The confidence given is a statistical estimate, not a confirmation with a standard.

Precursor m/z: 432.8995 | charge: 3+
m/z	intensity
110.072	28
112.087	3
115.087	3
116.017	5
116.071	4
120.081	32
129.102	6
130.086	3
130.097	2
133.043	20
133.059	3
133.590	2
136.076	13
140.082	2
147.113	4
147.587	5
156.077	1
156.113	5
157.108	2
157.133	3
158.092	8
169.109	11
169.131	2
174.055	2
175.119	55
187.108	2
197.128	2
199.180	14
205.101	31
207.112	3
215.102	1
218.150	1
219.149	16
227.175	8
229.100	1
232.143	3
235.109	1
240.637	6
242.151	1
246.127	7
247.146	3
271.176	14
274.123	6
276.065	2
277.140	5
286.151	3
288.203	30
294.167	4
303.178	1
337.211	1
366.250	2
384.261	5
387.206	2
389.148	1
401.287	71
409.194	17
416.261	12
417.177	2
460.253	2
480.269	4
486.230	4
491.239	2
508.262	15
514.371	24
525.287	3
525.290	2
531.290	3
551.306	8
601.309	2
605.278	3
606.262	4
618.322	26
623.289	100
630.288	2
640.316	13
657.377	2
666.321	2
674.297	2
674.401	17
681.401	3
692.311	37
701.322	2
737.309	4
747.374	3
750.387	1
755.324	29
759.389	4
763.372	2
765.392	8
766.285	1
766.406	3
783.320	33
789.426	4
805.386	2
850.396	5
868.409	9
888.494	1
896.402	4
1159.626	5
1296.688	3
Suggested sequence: HRDVDC(cam)IIIR (0.99)
Molecular formula: C54H93N19O16S
Calculated monoisotopic mass: 1295.6768 Da
Precursor mass error: -0.1 ppm
Intensity explained: 67%
Bonds covered: 9 of 9
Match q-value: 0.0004
Taxon: Spodoptera frugiperda
What each peak is:
| m/z | ion |
|---|---|
| 175.12 | y1 |
| 288.20 | y2 |
| 401.29 | y3 |
| 514.37 | y4 |
| 674.40 | y5 |
| 789.43 | y6 |
| 888.49 | y7 |
| 1159.63 | y9 |
| 294.17 | b2 |
| 147.59 | b2++ |
| 409.19 | b3 |
| 205.10 | b3++ |
| 508.26 | b4 |
| 623.29 | b5 |
| 783.32 | b6 |
| 896.40 | b7 |
| 157.11 | y1-H2O |
| 158.09 | y1-NH3 |
| 271.18 | y2-NH3 |
| 384.26 | y3-NH3 |
| 657.38 | y5-NH3 |
| 277.14 | b2-NH3 |
| 491.24 | b4-NH3 |
| 605.28 | b5-H2O |
| 606.26 | b5-NH3 |
| 480.27 | a4 |
| 755.32 | a6 |
| 868.41 | a7 |
| 1296.69 | prec |
| 187.11 | internal-DV-CO |
| 199.18 | internal-II-CO |
| 215.10 | internal-DV |
| 227.18 | internal-II |
| 246.13 | internal-C(cam)I-CO |
| 274.12 | internal-C(cam)I |
| 276.07 | internal-DC(cam) |
| 387.21 | internal-C(cam)II |
| 389.15 | internal-DC(cam)I |
| 486.23 | internal-RDVD |
| 110.07 | immonium H |
| 112.09 | immonium R-NH3 |
| 133.04 | immonium C(cam) |

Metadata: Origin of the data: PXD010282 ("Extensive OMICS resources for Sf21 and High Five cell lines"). The study's record names Spodoptera frugiperda and Trichoplusia ni. Conditions of this sample: strain: Sf21; material: cells; extract: tryptic peptides, high pH reversed-phase prefractionated; method: MaxQuant Andromeda peak list, HCD FTMS. The proteins were cleaved with trypsin. Peaks come from MaxQuant's processed lists, in which most multiply charged fragments are given as 1+.